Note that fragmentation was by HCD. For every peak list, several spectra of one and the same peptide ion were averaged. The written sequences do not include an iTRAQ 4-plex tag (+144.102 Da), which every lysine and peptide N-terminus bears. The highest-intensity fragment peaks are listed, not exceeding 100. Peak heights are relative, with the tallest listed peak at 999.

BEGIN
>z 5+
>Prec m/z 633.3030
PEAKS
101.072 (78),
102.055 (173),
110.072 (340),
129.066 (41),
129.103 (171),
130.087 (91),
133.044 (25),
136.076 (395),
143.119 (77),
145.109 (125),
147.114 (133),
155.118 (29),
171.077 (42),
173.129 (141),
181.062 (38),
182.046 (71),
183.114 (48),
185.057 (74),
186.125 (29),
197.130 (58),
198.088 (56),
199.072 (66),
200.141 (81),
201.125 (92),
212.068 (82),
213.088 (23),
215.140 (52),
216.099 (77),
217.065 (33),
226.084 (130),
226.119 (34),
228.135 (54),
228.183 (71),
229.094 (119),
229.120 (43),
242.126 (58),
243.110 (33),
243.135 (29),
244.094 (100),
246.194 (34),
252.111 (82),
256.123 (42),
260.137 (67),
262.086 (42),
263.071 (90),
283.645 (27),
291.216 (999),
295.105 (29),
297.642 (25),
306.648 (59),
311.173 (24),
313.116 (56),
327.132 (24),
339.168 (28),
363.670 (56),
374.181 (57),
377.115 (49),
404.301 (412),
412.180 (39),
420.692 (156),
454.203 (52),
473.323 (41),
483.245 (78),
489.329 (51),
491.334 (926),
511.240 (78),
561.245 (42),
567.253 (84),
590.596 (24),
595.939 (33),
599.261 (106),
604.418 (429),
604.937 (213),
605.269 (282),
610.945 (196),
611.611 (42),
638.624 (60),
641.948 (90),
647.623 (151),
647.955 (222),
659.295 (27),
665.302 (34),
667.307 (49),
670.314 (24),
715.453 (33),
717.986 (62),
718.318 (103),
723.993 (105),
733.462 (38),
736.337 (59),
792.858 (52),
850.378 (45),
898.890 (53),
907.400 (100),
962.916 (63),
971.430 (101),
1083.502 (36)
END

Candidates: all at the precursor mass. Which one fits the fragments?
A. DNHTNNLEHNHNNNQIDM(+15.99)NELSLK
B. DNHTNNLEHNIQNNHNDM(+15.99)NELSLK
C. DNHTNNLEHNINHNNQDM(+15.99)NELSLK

A, that is, DNHTNNLEHNHNNNQIDM(+15.99)NELSLK. b and y ions matched to peaks: 16 for A, 13 for B and 13 for C.

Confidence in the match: confident
Identified fragments:
m/z 101.072: imm(Q)
m/z 102.055: imm(E)
m/z 110.072: imm(H)
m/z 145.109: cleaved tag
m/z 173.129: int LS-CO
m/z 183.114: int LS-H2O
m/z 198.088: int TN-H2O
m/z 200.141: int NL-CO
m/z 201.125: int LS
m/z 215.140: int LE-CO
m/z 216.099: int TN
m/z 226.084: int NE-H2O
m/z 228.135: int NL
m/z 229.094: int NN
m/z 229.120: int ID
m/z 243.110: int NQ
m/z 243.135: int LE
m/z 244.094: int NE
m/z 252.111: int NH
m/z 256.123: b3++
m/z 260.137: b1
m/z 262.086: int M(+15.99)N
m/z 263.071: int DM(+15.99)
m/z 291.216: y1
m/z 297.642: b4-H2O++
m/z 306.648: b4++
m/z 363.670: b5++
m/z 374.181: b2
m/z 377.115: int DM(+15.99)N
m/z 404.301: y2
m/z 412.180: b6-NH3++
m/z 420.692: b6++
m/z 473.323: y3-H2O
m/z 483.245: a3
m/z 491.334: y3
m/z 511.240: b3
m/z 604.418: y4
m/z 604.937: b14+++
m/z 605.269: b14+++ M+1
m/z 647.623: b15+++
m/z 647.955: b15+++ M+1
m/z 667.307: b10++
m/z 715.453: y5-H2O
m/z 733.462: y5
m/z 792.858: b12++